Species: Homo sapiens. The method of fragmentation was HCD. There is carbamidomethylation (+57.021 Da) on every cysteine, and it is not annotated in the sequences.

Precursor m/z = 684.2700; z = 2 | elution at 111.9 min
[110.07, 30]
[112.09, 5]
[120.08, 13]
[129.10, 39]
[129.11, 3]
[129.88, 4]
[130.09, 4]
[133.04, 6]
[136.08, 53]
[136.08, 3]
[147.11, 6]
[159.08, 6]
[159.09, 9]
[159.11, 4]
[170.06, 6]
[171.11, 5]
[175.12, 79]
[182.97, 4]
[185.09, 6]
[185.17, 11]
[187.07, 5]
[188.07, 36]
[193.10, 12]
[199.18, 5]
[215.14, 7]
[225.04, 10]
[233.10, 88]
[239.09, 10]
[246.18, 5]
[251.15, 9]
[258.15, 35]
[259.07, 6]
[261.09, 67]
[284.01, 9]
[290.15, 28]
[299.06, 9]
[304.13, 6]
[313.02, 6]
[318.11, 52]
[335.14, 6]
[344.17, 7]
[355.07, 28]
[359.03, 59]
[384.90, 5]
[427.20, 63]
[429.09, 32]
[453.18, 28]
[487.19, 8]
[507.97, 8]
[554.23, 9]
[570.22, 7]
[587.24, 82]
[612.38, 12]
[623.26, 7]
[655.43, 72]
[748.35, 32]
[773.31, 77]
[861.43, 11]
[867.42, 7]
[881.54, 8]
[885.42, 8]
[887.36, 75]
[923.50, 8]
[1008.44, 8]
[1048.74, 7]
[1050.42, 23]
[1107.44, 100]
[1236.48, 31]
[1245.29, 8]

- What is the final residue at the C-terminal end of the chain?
  R, that is, arginine.

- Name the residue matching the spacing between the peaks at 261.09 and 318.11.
  A difference of 57.02 is observed; it matches glycine (G), residue mass 57.02.

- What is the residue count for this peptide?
  Residues: 10.

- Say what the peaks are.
  175.12 -> y1 | 290.15 -> y2 | 427.20 -> y3 | 587.24 -> y4 | 773.31 -> y5 | 887.36 -> y6 | 1050.42 -> y7 | 1107.44 -> y8 | 554.23 -> y8^2 | 1236.48 -> y9 | 261.09 -> b2 | 318.11 -> b3 | 233.10 -> a2 | 159.08 -> internal EG-28 | 187.07 -> internal EG | 110.07 -> H immonium | 112.09 -> R-17 immonium | 133.04 -> C(cam) immonium | 136.08 -> Y immonium | 159.09 -> W immonium

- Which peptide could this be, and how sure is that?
  1. MEGYNWCHDR [99%]

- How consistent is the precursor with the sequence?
  The m/z calculates to 684.2664, so the error is +5.2 ppm.